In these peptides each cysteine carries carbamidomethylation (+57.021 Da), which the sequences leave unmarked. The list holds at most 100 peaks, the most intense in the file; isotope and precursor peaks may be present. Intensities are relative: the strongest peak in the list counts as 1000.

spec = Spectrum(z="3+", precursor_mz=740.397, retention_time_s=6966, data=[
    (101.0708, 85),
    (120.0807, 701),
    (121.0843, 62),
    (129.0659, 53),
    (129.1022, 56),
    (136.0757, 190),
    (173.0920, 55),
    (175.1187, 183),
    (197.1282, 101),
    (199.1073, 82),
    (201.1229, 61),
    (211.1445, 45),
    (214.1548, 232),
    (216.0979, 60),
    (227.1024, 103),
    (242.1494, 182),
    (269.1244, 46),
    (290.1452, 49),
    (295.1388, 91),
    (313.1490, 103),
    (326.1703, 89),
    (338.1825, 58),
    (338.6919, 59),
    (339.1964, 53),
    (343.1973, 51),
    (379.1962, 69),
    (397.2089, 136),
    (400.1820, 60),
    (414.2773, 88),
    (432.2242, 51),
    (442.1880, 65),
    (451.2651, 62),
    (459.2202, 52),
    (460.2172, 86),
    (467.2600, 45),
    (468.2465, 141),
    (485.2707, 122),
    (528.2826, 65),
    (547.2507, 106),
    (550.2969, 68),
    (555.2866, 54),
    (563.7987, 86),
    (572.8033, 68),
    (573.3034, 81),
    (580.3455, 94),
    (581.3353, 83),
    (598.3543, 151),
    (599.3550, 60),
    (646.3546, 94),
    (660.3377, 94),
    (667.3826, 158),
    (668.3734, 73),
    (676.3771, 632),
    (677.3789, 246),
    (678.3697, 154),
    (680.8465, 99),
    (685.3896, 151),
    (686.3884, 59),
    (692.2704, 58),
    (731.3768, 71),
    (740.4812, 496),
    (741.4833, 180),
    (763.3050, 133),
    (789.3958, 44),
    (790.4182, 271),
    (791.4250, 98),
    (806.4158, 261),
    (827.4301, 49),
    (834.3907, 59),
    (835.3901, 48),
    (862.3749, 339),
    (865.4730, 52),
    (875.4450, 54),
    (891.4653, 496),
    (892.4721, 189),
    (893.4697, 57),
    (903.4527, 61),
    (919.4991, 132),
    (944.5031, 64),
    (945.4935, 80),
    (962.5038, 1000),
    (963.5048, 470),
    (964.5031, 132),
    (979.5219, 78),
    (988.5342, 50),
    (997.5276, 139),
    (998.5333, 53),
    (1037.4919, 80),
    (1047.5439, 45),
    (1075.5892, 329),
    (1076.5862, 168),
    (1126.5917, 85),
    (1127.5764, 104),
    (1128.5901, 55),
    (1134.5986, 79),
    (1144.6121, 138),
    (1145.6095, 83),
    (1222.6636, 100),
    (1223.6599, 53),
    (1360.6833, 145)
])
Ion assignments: 175.1187 is y(1) +R; 338.1825 is y(2) +Y; 451.2651 is y(3) +L; 676.3771 is y(5) +PQ; 338.6919 is y(5)++; 790.4182 is y(6) +N; 891.4653 is y(7) +T; 962.5038 is y(8) +A; 1075.5892 is y(9) +I; 1222.6636 is y(10) +F; 242.1494 is b(2) +QI; 343.1973 is b(3) +T; 485.2707 is b(5) +AA; 598.3543 is b(6) +L; 685.3896 is b(7) +S; 997.5276 is b(10) +PTN; 660.3377 is y(11)-NH3++; 326.1703 is b(3)-NH3; 397.2089 is b(4)-NH3; 467.2600 is b(5)-H2O; 468.2465 is b(5)-NH3; 580.3455 is b(6)-H2O; 667.3826 is b(7)-H2O; 865.4730 is b(9)-H2O; 979.5219 is b(10)-H2O; 1126.5917 is b(11)-H2O; 1127.5764 is b(11)-NH3; 101.0708 is a(1); 214.1548 is a(2); 173.0920 is TA internal; 199.1073 is PT internal; 201.1229 is LS internal; 216.0979 is TN internal; 295.1388 is PTN-H2O internal; 313.1490 is PTN internal; 400.1820 is SPTN internal; 460.2172 is PTNF internal; 573.3034 is PTNFI internal; 120.0807 is immonium F; 136.0757 is immonium Y; 121.0843 is immonium F isotope; 339.1964 is y(5)++ isotope; 599.3550 is b(6) isotope; 677.3789 is y(5) isotope; 686.3884 is b(7) isotope; 791.4250 is y(6) isotope; 892.4721 is y(7) isotope; 893.4697 is y(7) 2nd isotope; 963.5048 is y(8) isotope; 964.5031 is y(8) 2nd isotope; 998.5333 is b(10) isotope; 1076.5862 is y(9) isotope; 1223.6599 is y(10) isotope
Call: QITAALSPTNFIATNPQLYR (confidence 99%)
Modifications: none; Monoisotopic mass: 2218.1746 Da; Explained intensity: 66%; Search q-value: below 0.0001; Observed mass: 2218.169 Da

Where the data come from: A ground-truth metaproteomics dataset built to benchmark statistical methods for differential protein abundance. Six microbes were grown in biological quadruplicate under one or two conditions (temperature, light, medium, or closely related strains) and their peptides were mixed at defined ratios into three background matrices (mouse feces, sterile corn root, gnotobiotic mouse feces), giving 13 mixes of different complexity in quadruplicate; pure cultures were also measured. Proteolysis was carried out with trypsin. The spectra come from Orbitrap Exploris 480, and fragmentation was by HCD.